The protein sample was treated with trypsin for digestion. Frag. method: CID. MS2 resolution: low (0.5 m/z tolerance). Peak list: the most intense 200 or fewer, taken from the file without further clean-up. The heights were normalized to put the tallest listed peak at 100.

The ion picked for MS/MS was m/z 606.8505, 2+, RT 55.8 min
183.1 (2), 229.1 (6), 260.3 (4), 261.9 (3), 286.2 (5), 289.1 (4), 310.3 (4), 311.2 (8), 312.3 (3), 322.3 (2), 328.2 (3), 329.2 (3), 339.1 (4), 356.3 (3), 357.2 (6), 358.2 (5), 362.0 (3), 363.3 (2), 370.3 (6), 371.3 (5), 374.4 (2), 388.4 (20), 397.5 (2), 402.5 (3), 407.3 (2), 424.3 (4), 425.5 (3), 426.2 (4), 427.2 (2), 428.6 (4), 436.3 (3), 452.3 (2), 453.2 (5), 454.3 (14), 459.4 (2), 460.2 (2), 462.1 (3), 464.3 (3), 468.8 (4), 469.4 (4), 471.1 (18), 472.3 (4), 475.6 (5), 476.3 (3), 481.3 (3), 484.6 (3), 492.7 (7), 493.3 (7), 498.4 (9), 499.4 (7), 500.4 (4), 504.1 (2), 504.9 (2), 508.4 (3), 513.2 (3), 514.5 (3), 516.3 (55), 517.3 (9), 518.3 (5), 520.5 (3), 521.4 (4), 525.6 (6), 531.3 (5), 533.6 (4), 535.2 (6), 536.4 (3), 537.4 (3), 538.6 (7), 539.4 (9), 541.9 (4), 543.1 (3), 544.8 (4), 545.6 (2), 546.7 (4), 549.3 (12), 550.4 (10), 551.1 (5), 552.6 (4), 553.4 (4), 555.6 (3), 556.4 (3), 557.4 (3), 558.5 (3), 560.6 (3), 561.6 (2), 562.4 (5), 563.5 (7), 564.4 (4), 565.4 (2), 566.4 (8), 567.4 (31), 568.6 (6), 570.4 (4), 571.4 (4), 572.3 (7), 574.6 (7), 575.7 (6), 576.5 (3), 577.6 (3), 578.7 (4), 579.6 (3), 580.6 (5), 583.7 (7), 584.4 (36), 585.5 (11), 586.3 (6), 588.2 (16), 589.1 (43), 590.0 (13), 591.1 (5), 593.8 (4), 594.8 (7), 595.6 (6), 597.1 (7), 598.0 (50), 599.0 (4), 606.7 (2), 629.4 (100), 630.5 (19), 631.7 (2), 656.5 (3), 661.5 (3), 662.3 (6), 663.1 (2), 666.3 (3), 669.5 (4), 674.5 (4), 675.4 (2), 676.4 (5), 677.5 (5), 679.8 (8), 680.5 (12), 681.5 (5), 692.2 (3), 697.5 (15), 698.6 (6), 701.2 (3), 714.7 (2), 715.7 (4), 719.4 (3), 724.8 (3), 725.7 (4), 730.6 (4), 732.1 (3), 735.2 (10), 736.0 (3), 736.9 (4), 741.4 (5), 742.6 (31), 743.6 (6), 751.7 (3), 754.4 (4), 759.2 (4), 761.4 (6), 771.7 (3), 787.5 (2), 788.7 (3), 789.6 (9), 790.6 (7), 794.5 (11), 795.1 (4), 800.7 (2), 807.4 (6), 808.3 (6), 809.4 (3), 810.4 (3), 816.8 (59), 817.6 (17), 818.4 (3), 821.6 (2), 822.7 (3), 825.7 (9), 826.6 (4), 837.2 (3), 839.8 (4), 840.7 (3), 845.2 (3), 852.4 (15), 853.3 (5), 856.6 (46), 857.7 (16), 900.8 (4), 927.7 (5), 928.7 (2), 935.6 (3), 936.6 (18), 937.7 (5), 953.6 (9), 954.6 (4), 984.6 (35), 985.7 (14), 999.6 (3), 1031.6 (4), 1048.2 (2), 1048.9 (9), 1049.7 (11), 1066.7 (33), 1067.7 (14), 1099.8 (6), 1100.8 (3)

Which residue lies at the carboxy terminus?
K (lysine).

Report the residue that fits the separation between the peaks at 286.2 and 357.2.
That is a gap of 71.0, so it matches alanine (A) (residue mass 71.0).

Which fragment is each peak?
629.4  y5
516.3  y4
598.0  p-H2O++
856.6  y7
584.4  b6
984.6  y9
1066.7  b10
742.6  y6
567.4  b6-NH3
388.4  y3
630.5  y5 isotope
936.6  b9-NH3
857.7  y7 isotope
697.5  b7
985.7  y9 isotope
454.3  b5-NH3
1067.7  b10 isotope
680.5  b7-NH3
585.5  b6 isotope
1049.7  b10-NH3
825.7  b8
498.4  y4-H2O
953.6  b9
517.3  y4 isotope
566.4  b6-H2O
357.2  b4
698.6  b7 isotope
743.6  y6 isotope
937.7  b9-NH3 isotope
286.2  b3
681.5  b7-NH3 isotope
260.3  y2
954.6  b9 isotope
826.6  b8 isotope

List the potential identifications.
IDGANILQQIK
How sure: 0.99
Could also be: none

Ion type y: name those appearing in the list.
y2, y3, y4, y5, y6, y7 and y9.

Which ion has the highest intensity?
m/z 629.4 corresponds to y5, i.e. the last 5 residues (LQQIK), charge 1+.

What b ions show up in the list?
b3, b4, b6, b7, b8, b9 and b10.